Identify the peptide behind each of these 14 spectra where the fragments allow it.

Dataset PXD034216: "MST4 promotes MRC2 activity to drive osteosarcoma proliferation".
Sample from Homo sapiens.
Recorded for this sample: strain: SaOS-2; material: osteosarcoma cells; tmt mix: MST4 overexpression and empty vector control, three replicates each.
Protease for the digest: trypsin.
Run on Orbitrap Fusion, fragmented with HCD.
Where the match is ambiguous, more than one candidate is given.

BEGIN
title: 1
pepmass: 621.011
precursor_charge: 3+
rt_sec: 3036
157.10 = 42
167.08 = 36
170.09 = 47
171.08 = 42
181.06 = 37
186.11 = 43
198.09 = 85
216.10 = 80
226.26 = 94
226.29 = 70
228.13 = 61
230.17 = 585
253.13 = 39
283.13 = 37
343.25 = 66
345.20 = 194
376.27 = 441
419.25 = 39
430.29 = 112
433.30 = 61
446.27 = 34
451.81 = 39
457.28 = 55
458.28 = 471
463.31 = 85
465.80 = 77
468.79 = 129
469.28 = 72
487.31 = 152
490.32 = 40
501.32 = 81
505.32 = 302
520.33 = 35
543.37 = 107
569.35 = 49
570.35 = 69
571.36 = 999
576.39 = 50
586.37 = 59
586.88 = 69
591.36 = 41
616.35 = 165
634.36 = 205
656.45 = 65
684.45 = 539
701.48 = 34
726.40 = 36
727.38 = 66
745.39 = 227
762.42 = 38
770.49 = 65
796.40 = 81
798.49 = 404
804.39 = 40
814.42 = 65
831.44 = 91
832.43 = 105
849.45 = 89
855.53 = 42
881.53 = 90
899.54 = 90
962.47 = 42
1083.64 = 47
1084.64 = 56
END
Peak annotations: y1 +K[+229.1629] at 376.27 | y2 +E at 505.32 | y3 +E at 634.36 | y4 +Q at 762.42 | y5 +S[-18.0106] at 831.44 | y6 +M at 962.47 | b1 +[+229.1629]-D at 345.20 | b2 +L at 458.28 | b3 +L at 571.36 | b4 +L at 684.45 | b5 +N at 798.49 | b6 +T at 899.54 | y2-H2O at 487.31 | y3-H2O at 616.35 | y4-NH3 at 745.39 | y5-NH3 at 814.42 | b6-H2O at 881.53 | a2 at 430.29 | a3 at 543.37 | int(S[-18.0106]Q-CO) at 170.09 | int(S[-18.0106]Q) at 198.09 | int(NT) at 216.10 | int(LN) at 228.13 | intact tag at 230.17
Suggested sequence: [+229.1629]-DLLLNTMS[-18.0106]QEEK[+229.1629] (more likely than not) or [+229.1629]-DLLLNT[-18.0106]MSQEEK[+229.1629] (less likely)
The peaks do not settle the modification site.
Source protein: DNA-dependent protein kinase catalytic subunit (PRKDC, P78527)

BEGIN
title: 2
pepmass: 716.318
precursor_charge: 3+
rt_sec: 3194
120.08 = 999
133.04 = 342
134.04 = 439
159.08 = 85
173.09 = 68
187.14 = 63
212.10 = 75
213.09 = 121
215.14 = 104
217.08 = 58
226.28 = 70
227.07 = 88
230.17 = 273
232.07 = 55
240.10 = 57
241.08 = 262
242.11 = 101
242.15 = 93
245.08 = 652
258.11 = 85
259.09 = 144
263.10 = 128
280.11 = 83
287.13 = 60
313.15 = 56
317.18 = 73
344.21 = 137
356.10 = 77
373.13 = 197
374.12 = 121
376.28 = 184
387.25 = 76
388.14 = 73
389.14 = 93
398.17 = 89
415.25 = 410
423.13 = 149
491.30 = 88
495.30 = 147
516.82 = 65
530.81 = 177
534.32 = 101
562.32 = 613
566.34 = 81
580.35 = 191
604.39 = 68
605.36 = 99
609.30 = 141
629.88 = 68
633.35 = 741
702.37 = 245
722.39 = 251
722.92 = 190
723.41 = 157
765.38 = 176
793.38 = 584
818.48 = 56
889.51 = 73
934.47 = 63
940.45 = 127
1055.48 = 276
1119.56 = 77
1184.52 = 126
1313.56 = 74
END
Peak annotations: y1 +D at 134.04 | b1 +[+229.1629]-N at 344.21 | b2 +A at 415.25 | b3 +F at 562.32 | b4 +A at 633.35 | b5 +C[+57.0215] at 793.38 | b6 +F at 940.45 | b7 +D at 1055.48 | b8 +E at 1184.52 | b9 +E at 1313.56 | y2-H2O at 245.08 | y3-H2O at 373.13 | y3-NH3 at 374.12 | a2 at 387.25 | a3 at 534.32 | a4 at 605.36 | a5 at 765.38 | int(TG) at 159.08 | int(AT) at 173.09 | int(TI-CO) at 187.14 | int(TI) at 215.14 | int(AC[+57.0215]) at 232.07 | int(QE-H2O) at 240.10 | int(EE-H2O) at 241.08 | int(IQ) at 242.15 | int(QE) at 258.11 | int(EE) at 259.09 | int(FD) at 263.10 | int(C[+57.0215]FD) at 423.13 | immonium F at 120.08 | immonium C(cam) at 133.04 | intact tag at 230.17
Suggested sequence: [+229.1629]-NAFAC[+57.0215]FDEEATGTIQED (almost certain)
Explained intensity: 70%; Cleavages seen: 10 of 16; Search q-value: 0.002

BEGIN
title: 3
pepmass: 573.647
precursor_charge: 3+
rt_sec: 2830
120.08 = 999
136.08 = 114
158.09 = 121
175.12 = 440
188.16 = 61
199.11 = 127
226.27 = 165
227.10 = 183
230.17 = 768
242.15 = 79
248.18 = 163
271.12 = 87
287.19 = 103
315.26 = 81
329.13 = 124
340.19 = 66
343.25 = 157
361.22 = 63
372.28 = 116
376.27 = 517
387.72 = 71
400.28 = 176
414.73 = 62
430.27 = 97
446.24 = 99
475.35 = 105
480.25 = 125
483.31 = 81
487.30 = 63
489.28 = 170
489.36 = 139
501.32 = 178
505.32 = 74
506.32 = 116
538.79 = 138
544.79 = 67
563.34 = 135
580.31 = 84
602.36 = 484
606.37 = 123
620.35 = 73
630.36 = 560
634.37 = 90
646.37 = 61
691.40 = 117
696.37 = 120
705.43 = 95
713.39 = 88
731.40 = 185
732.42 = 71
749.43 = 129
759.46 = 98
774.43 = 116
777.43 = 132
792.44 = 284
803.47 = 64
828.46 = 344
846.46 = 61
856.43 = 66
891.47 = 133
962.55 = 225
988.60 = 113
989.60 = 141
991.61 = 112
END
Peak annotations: y1 +R at 175.12 | y3 +VS at 361.22 | y4 +Q at 489.28 | y5 +I at 602.36 | y6 +E at 731.40 | y7 +P at 828.46 | y7^2 at 414.73 | b1 +[+229.1629]-G at 287.19 | b2 +L at 400.28 | b3 +T at 501.32 | b4 +E at 630.36 | b5 +F at 777.43 | b6 +N at 891.47 | y1-NH3 at 158.09 | y6-H2O at 713.39 | b3-H2O at 483.31 | a2 at 372.28 | int(PE-CO) at 199.11 | int(PE) at 227.10 | int(IQ) at 242.15 | int(PEI) at 340.19 | immonium F at 120.08 | intact tag at 230.17
Suggested sequence: [+229.1629]-GLTEFNPEIQVSR (almost certain)
Explained intensity: 53%; Cleavages seen: 11 of 12; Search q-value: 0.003; Source protein: RCC1-like G exchanging factor-like protein (RCC1L, Q96I51)

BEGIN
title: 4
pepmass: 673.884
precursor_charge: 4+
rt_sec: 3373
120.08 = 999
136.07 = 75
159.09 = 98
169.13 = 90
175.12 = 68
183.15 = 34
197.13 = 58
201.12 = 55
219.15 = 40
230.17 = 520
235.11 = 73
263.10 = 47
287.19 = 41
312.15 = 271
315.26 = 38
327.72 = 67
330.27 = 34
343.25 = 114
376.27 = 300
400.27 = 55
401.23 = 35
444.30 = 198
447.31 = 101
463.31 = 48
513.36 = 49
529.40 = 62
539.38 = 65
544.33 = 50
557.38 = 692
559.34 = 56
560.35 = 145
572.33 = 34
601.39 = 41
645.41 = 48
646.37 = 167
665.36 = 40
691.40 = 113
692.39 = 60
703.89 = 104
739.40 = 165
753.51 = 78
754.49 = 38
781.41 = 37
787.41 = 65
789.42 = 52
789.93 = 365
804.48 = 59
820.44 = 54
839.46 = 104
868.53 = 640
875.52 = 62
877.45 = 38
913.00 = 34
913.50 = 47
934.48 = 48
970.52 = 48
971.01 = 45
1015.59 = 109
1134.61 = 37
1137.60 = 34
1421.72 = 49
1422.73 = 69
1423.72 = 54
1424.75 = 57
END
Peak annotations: y1 +K[+229.1629] at 376.27 | y2 +A at 447.31 | y5 +D[-18.0106]EN at 787.41 | y6 +F at 934.48 | y7^2 +K[+229.1629] at 646.37 | y8^2 +D at 703.89 | y9^2 +A at 739.40 | y10^2 +T at 789.93 | y11^2 +V at 839.46 | y12^2 +F at 913.00 | y13^2 +D at 970.52 | b1 +[+229.1629]-I at 343.25 | b2 +T at 444.30 | b3 +L at 557.38 | b5 +PV at 753.51 | b6 +D at 868.53 | b7 +F at 1015.59 | y3-NH3 at 544.33 | y10-NH3^2 at 781.41 | b3-H2O at 539.38 | a1 at 315.26 | int(PV-CO) at 169.13 | int(PV) at 197.13 | int(VT) at 201.12 | int(DF-CO) at 235.11 | int(DF) at 263.10 | int(PVD) at 312.15 | int(ADK[+229.1629]F) at 691.40 | immonium F at 120.08 | intact tag at 230.17 | y12^2 13C at 913.50
Suggested sequence: [+229.1629]-ITLPVDFVTADK[+229.1629]FD[-18.0106]ENAK[+229.1629] (about even) or [+229.1629]-ITLPVDFVTADK[+229.1629]FDE[-18.0106]NAK[+229.1629] (about even)
The peaks do not settle the modification site.
Source protein: Phosphoglycerate kinase 1 (PGK1, P00558)

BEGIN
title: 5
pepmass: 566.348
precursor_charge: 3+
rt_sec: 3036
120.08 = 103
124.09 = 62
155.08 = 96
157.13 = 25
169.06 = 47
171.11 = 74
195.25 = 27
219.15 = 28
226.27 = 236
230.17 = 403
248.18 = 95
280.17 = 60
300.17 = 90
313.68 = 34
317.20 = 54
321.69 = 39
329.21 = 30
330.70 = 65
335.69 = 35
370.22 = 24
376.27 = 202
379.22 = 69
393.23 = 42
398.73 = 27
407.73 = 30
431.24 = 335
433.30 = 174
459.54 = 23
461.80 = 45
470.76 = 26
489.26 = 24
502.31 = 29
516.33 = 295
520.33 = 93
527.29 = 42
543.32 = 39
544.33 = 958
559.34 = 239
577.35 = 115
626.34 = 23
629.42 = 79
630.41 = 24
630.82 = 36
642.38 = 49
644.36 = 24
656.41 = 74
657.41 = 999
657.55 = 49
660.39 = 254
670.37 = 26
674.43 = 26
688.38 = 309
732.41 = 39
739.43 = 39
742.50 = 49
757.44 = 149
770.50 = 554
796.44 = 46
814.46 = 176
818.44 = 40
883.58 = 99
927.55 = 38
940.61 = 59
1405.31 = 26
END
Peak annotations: no ion series assigned
Suggested sequence: no peptide assigned

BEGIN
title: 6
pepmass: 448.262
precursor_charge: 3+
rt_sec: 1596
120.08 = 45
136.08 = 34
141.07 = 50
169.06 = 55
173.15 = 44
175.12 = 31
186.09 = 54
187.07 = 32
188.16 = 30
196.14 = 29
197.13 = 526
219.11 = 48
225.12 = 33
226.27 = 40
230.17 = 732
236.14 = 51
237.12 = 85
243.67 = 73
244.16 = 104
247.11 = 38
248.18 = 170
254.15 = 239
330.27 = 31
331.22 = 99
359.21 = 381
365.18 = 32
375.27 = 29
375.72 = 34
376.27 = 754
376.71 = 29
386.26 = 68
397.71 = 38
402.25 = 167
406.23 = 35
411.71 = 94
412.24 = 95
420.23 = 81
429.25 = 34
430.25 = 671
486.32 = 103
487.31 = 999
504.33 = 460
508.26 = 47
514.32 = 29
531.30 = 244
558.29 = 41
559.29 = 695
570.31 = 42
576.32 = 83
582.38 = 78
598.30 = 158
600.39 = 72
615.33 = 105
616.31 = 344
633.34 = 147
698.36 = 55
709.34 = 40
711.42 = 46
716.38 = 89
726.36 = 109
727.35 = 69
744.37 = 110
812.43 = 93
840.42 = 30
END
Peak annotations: no ion series assigned
Suggested sequence: none found

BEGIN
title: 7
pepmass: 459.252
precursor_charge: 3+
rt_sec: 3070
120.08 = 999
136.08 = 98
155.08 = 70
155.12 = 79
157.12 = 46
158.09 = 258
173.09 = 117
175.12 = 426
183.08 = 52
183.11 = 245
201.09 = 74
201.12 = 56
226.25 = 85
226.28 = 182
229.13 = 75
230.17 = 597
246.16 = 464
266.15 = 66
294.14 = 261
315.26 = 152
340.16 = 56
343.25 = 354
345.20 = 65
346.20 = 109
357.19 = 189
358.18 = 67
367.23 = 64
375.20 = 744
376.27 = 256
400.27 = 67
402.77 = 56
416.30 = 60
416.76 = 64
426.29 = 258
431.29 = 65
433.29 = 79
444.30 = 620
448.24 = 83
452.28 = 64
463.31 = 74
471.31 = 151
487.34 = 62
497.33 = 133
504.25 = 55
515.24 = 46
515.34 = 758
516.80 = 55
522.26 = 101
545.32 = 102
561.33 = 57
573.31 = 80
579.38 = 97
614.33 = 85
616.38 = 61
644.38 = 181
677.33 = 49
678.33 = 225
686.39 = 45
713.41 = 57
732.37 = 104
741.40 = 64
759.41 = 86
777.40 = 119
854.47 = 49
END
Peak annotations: y1 +R at 175.12 | y2 +A at 246.16 | y3 +E at 375.20 | y4 +F at 522.26 | y6 +D[-18.0106]L at 732.37 | b1 +[+229.1629]-L at 343.25 | b2 +T at 444.30 | b3 +A at 515.34 | b4 +E at 644.38 | b5 +D[-18.0106] at 741.40 | b6 +L at 854.47 | y1-NH3 at 158.09 | y3-H2O at 357.19 | y4-H2O at 504.25 | b2-H2O at 426.29 | b3-H2O at 497.33 | a1 at 315.26 | a2 at 416.30 | a3 at 487.34 | int(TA-H2O) at 155.08 | int(TA) at 173.09 | int(AE-H2O) at 183.08 | int(AE) at 201.09 | int(D[-18.0106]LF) at 358.18 | immonium F at 120.08 | intact tag at 230.17
Suggested sequence: [+229.1629]-LTAED[-18.0106]LFEAR (more likely than not) or [+229.1629]-LTAEDLFE[-18.0106]AR (less likely)
The peaks do not settle the modification site.
Source protein: Plectin (PLEC, Q15149)

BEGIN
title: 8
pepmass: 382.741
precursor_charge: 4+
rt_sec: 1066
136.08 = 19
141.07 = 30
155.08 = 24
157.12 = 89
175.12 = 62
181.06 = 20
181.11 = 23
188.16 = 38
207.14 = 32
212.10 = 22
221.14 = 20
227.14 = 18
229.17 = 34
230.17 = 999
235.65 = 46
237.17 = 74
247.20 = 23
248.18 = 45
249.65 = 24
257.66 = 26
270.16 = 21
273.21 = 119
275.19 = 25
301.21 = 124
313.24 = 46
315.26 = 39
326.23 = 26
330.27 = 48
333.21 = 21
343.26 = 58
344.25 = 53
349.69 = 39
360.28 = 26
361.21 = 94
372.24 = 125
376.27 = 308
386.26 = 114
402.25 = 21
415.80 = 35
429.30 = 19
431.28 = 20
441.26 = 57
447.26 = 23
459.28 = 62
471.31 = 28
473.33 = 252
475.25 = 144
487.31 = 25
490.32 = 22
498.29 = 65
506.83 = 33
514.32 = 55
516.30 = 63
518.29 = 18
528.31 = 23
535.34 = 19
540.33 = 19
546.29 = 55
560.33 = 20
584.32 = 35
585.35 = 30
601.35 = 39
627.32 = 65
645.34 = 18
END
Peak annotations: no ion series assigned
Suggested sequence: no peptide assigned

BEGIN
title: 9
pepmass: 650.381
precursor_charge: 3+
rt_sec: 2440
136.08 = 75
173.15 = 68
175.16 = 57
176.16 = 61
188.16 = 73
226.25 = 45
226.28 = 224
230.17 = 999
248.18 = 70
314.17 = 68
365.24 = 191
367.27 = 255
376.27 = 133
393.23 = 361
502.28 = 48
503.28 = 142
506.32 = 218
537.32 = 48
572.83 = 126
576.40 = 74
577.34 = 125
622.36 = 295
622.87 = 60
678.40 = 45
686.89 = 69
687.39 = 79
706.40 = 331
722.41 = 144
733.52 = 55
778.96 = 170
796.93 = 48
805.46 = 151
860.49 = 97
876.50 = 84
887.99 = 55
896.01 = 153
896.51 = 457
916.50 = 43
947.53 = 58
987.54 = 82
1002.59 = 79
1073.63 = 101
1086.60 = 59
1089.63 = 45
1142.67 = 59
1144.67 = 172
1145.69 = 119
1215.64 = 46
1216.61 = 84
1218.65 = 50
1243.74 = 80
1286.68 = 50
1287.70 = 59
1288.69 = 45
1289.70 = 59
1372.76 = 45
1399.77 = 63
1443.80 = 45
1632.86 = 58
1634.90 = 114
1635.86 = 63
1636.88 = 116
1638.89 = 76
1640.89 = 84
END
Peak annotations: y1 +K[+229.1629] at 376.27 | y2 +K[+229.1629] at 733.52 | y2^2 at 367.27 | y5 +GD[-18.0106]D at 1002.59 | y6 +A at 1073.63 | y6^2 at 537.32 | y7 +A at 1144.67 | y7^2 at 572.83 | y8 +V at 1243.74 | y9 +E at 1372.76 | y9^2 at 686.89 | y10 +A at 1443.80 | y10^2 at 722.41 | y11^2 +L at 778.96 | b1 +[+229.1629]-Y at 393.23 | b2 +L at 506.32 | b4 +AE at 706.40 | b5 +V at 805.46 | b6 +A at 876.50 | b7 +A at 947.53 | b10 +GD[-18.0106]D at 1216.61 | a1 at 365.24 | a4 at 678.40 | int(LAE) at 314.17 | immonium Y at 136.08 | intact tag at 230.17 | y9^2 13C at 687.39
Suggested sequence: [+229.1629]-YLAEVAAGD[-18.0106]DK[+229.1629]K[+229.1629] (about even) or [+229.1629]-YLAEVAAGDD[-18.0106]K[+229.1629]K[+229.1629] (about even)
The peaks do not settle the modification site.
Source protein: 14-3-3 protein zeta/delta (YWHAZ, P63104)

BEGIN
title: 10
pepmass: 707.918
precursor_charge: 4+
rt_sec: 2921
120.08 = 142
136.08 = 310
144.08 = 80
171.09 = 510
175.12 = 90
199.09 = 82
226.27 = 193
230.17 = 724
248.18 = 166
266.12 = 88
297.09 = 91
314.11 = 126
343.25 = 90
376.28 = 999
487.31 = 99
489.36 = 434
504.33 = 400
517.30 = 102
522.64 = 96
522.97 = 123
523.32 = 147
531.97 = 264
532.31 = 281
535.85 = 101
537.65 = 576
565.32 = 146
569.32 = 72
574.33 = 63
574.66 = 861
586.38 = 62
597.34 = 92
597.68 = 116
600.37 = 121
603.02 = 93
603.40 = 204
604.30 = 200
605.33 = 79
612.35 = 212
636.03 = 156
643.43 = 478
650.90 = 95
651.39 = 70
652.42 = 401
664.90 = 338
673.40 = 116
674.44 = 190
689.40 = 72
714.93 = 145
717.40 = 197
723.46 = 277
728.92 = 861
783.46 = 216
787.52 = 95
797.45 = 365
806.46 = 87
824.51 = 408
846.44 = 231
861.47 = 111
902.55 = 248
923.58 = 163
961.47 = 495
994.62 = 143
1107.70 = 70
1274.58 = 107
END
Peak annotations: y1 +K[+229.1629] at 376.28 | y2 +L at 489.36 | y3 +Y at 652.42 | y4 +A at 723.46 | y5 +T at 824.51 | y6 +V at 923.58 | y7 +A at 994.62 | y8 +L at 1107.70 | b1 +[+229.1629]-I at 343.25 | b5^2 at 535.85 | b6^2 +E at 600.37 | b7^2 +E at 664.90 | b8^2 +Q at 728.92 | b9^2 +H at 797.45 | b9^3 at 531.97 | b10^2 +Q at 861.47 | b10^3 at 574.66 | b11^3 +L at 612.35 | b12^3 +A at 636.03 | y12-H2O^2 at 806.46 | int(QH) at 266.12 | immonium Y at 136.08 | intact tag at 230.17 | b9^3 13C at 532.31
Suggested sequence: [+229.1629]-ILQEK[+229.1629]EEQHQLAVTAYLK[+229.1629] (almost certain)
Explained intensity: 53%; Cleavages seen: 14 of 17; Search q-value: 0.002; Source protein: Eukaryotic translation initiation factor 3 subunit A (EIF3A, Q14152)

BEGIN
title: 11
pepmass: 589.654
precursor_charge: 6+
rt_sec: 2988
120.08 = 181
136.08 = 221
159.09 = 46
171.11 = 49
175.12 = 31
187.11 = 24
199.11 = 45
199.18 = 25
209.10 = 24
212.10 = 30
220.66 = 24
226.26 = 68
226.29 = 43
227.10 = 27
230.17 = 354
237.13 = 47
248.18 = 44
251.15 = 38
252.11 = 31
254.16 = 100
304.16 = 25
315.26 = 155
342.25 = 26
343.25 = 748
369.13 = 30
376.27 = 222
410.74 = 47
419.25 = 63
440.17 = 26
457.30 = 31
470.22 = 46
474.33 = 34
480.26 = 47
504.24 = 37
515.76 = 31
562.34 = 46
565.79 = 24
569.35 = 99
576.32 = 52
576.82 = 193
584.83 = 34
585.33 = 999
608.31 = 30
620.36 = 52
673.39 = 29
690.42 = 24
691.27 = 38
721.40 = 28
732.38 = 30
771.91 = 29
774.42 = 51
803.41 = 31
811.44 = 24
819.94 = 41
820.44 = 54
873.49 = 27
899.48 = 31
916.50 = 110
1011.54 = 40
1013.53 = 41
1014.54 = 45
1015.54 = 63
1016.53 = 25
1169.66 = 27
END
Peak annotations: y1 +K[+229.1629] at 376.27 | y2 +W at 562.34 | y3 +Q at 690.42 | y5 +PE at 916.50 | y7 +PR at 1169.66 | y7^2 at 585.33 | y12^2 at 819.94 | b1 +[+229.1629]-I at 343.25 | b3 +PE at 569.35 | y3-NH3 at 673.39 | y5-NH3 at 899.48 | y7-H2O^2 at 576.32 | y7-NH3^2 at 576.82 | a1 at 315.26 | int(PT-CO) at 171.11 | int(PT) at 199.11 | int(HA) at 209.10 | int(NP) at 212.10 | int(PE) at 227.10 | int(LH) at 251.15 | int(HN) at 252.11 | int(PR) at 254.16 | int(HAC[+57.0215]) at 369.13 | int(HAC[+57.0215]A) at 440.17 | int(PTGVD) at 470.22 | int(PRPE) at 480.26 | int(PRPEQ) at 608.31 | immonium W at 159.09 | intact tag at 230.17 | y12^2 13C at 820.44
Suggested sequence: [+229.1629]-IPEQS[-18.0106]VLLLHAC[+57.0215]AHNPTGVDPRPEQWK[+229.1629] (less likely)

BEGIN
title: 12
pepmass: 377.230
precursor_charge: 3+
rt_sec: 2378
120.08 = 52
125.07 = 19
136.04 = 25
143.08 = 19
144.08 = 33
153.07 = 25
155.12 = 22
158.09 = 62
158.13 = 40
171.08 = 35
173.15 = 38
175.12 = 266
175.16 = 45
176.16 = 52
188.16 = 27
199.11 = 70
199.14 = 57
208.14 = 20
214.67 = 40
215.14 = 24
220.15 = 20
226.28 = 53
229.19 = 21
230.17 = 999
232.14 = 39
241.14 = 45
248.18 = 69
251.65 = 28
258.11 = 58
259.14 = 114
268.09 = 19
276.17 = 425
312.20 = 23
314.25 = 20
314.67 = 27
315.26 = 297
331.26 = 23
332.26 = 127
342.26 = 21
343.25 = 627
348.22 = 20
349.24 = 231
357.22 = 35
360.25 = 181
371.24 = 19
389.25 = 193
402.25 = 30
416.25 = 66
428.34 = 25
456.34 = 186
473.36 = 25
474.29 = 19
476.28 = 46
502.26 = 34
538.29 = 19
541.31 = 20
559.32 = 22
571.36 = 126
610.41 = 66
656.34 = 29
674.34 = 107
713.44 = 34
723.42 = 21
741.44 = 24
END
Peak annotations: y1 +R at 175.12 | y2 +T at 276.17 | y3 +L at 389.25 | y4 +S at 476.28 | y5 +T[-18.0106] at 559.32 | y6 +D at 674.34 | b1 +[+229.1629]-I at 343.25 | b2 +I at 456.34 | b3 +D at 571.36 | b5 +T[-18.0106]S at 741.44 | y1-NH3 at 158.09 | y2-NH3 at 259.14 | y3-H2O at 371.24 | y5-H2O at 541.31 | y6-H2O at 656.34 | b5-H2O at 723.42 | a1 at 315.26 | a2 at 428.34 | a5 at 713.44 | int(T[-18.0106]S-CO) at 143.08 | int(T[-18.0106]S-H2O) at 153.07 | int(T[-18.0106]S) at 171.08 | int(LT) at 215.14 | intact tag at 230.17
Suggested sequence: [+229.1629]-IIDT[-18.0106]SLTR (highly likely)
Explained intensity: 67%; Cleavages seen: 7 of 7; Source protein: Peptidyl-prolyl cis-trans isomerase FKBP11 (FKBP11, Q9NYL4)

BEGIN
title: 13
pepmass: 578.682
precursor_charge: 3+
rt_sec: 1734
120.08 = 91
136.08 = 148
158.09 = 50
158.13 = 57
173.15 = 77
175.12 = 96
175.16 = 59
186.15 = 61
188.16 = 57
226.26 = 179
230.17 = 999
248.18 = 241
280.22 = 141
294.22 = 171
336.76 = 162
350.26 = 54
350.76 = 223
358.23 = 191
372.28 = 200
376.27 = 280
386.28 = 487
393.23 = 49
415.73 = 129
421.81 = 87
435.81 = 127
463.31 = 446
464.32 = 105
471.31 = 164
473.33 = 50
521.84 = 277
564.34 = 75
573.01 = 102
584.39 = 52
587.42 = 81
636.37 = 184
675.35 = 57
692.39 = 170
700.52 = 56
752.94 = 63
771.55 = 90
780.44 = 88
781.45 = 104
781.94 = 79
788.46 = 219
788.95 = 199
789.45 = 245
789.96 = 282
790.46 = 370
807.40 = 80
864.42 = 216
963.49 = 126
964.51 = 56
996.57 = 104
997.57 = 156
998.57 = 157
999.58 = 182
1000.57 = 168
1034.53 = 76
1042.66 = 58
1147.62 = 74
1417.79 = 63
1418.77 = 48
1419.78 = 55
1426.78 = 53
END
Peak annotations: y1 +K[+229.1629] at 376.27 | y2 +S at 463.31 | y5 +DNN[+0.9840] at 807.40 | y6 +G at 864.42 | y7 +V at 963.49 | y8 +A at 1034.53 | y9 +L at 1147.62 | b1 +[+229.1629]-K[+229.1629] at 587.42 | b1^2 at 294.22 | b2 +L at 700.52 | b2^2 at 350.76 | b3 +A at 771.55 | b3^2 at 386.28 | b4^2 +V at 435.81 | b6 +GD at 1042.66 | b6^2 at 521.84 | b8^2 +NN[+0.9840] at 636.37 | y4-NH3 at 675.35 | parent-NH3^3 at 573.01 | intact tag at 230.17
Suggested sequence: [+229.1629]-K[+229.1629]LAVGDNN[+0.9840]SK[+229.1629] (highly likely)
Explained intensity: 44%; Cleavages seen: 8 of 9; Source protein: Ras GTPase-activating-like protein IQGAP1 (IQGAP1, P46940)

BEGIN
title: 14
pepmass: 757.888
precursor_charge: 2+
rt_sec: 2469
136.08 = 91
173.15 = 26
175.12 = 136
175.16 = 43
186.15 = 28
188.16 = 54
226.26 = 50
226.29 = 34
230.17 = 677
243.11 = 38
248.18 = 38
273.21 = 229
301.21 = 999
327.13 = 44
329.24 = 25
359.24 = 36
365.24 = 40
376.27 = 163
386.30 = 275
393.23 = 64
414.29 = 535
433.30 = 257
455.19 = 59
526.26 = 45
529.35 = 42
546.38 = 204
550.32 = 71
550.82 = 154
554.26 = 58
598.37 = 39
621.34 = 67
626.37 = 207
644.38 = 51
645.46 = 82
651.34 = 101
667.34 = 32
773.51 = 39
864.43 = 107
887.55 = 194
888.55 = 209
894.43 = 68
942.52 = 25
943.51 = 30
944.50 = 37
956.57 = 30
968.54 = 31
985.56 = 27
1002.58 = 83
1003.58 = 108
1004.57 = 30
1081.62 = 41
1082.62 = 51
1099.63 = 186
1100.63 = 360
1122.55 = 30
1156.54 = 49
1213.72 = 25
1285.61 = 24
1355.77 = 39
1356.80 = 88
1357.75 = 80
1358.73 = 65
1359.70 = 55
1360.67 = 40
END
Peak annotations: y1 +R at 175.12 | y3 +AL at 359.24 | y5 +YE at 651.34 | y7 +QD at 894.43 | y9 +LN[+0.9840] at 1122.55 | b1 +[+229.1629]-Y at 393.23 | b3 +LN[+0.9840] at 621.34 | b5 +QD at 864.43 | b7 +YE at 1156.54 | a1 at 365.24 | immonium Y at 136.08 | intact tag at 230.17
Suggested sequence: [+229.1629]-YLN[+0.9840]QDYEALR (about even)